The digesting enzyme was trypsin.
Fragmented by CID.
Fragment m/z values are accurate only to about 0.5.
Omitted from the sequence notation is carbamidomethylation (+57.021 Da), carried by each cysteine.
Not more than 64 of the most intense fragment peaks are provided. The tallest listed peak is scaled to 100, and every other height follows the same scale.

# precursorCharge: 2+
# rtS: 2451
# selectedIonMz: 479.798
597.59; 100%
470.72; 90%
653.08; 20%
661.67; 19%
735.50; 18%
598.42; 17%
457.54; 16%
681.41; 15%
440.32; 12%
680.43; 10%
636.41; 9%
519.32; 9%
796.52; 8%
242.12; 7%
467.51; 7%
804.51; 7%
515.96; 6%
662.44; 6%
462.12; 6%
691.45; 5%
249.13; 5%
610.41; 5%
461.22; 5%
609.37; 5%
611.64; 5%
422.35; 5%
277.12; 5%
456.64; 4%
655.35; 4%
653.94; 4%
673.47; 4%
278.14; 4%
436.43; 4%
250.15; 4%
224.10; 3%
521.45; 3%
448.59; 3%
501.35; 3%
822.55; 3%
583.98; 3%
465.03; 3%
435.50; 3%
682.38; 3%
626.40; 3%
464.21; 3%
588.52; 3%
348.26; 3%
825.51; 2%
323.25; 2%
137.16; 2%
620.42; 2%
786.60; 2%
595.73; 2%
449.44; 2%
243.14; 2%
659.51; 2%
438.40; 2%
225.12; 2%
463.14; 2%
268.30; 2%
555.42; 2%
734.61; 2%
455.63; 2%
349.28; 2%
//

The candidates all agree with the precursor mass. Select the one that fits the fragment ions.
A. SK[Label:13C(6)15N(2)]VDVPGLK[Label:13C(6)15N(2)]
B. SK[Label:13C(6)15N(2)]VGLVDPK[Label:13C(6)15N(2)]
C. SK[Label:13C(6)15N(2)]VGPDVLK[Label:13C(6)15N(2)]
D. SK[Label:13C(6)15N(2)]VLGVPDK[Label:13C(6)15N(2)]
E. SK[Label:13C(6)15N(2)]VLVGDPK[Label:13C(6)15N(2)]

A: SK[Label:13C(6)15N(2)]VDVPGLK[Label:13C(6)15N(2)]. Per candidate, the matched b and y ions number 11 for A, 6 for B, 9 for C, 6 for D and 7 for E.

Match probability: 99%
Peak labels:
y1-H2O: 137.16
b2: 224.10
y2: 268.30
b3: 323.25
y4: 422.35
b4: 438.40
precursor-H2O 2+: 470.72
b5-H2O: 519.32
y5: 521.45
y6: 636.41
b7-H2O: 673.47
b7: 691.45
y7: 735.50
b8-H2O: 786.60
b8: 804.51